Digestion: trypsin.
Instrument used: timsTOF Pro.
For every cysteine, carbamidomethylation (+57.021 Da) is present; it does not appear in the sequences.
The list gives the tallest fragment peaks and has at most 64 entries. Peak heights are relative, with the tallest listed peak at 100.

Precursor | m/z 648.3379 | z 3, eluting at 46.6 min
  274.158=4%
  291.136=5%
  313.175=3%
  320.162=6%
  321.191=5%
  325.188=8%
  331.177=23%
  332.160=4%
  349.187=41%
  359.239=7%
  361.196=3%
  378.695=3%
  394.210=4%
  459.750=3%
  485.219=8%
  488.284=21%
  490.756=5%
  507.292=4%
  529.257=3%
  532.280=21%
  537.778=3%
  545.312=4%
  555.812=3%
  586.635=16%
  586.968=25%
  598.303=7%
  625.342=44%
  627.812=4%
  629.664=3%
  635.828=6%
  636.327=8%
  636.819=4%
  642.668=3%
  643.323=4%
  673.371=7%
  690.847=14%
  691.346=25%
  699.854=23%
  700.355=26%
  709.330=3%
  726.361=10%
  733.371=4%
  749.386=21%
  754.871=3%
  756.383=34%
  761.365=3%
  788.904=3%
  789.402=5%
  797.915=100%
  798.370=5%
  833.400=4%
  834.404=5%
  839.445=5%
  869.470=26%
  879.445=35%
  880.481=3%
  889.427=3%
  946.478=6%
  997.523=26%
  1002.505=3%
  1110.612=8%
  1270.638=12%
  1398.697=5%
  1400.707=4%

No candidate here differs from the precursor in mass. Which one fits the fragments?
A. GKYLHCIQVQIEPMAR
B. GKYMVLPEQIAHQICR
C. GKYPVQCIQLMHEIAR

Answer: C

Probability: 99%
Peaks accounted for: 797.915 y13++, 625.342 y5+, 349.187 b3+, 879.445 y14++, 756.383 y6+, 869.470 y7+, 700.355 y11++ 13C, 997.523 y8+, 691.346 y11-NH3++, 586.968 y14+++ 13C, 699.854 y11++, 331.177 b3-H2O+, 749.386 y12++, 532.280 y13+++, 488.284 y4+, 586.635 y14+++, 690.847 y11-H2O++, 1270.638 y10+, 726.361 int(PVQCIQ), 325.188 int(PVQ), 485.219 int(PVQC), 1110.612 y9+, 636.327 y10++ 13C, 673.371 b6+, 359.239 y3+, 598.303 int(PVQCI), 635.828 y10++, 946.478 b8+, 789.402 y13-NH3++, 321.191 a3+, 490.756 y8-NH3++, 1398.697 y11+, 545.312 b5+, 833.400 b7+, 332.160 b3-NH3+, 555.812 y9++, 313.175 y5++, 788.904 y13-H2O++, 529.257 b9-NH3++, 537.778 b9++, 378.695 y6++, 642.668 precursor-NH3+++